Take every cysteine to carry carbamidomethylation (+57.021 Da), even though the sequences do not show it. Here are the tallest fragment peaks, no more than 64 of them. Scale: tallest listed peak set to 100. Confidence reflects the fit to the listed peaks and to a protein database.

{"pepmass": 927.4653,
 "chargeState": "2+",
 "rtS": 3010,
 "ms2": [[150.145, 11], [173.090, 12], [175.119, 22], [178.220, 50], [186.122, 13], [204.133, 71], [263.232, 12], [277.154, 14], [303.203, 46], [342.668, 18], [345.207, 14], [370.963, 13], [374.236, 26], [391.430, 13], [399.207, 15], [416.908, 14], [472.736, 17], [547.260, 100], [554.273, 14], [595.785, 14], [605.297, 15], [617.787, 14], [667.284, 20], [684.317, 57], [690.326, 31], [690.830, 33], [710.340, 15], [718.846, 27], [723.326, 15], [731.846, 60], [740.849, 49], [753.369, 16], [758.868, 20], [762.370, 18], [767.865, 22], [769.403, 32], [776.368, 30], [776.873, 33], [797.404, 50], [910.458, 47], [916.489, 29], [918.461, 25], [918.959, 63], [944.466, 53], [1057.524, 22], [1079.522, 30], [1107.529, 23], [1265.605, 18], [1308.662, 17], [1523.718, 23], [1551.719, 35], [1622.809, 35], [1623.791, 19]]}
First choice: QRFDHIFYTGNTAVGK
ID confidence: 98%
Share of listed intensity explained: 65% | Backbone bonds with an ion: 10 of 15 | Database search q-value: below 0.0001 | Protein: Aldehyde dehydrogenase family 3 member A2 (ALDH3A2, P51648) | Protein positions: 176-191
Peak labels: int TA at 173.090, y2-H2O at 186.122, y2 at 204.133, y3 at 303.203, y4 at 374.236, b4 at 547.260, b8++ at 554.273, b9-H2O++ at 595.785, b5-NH3 at 667.284, b5 at 684.317, b11++ at 690.326, b11++ iso1 at 690.830, b12-H2O++ at 731.846, b12++ at 740.849, a6 at 769.403, b13++ at 776.368, y14-NH3++ at 776.873, b6 at 797.404, y9 at 910.458, precursor-H2O++ at 918.461, precursor-NH3++ at 918.959, b7 at 944.466, y10 at 1057.524, b8 at 1107.529, b10 at 1265.605, b13 at 1551.719

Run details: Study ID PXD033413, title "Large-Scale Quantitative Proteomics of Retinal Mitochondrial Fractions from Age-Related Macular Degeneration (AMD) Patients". Source species: Homo sapiens. The sample: material: retinal pigment epithelium, organelle-enriched fraction; clinical group: no AMD (Minnesota Grading System stage 1). Proteins were proteolysed with trypsin. Acquisition was done on Orbitrap Fusion Lumos.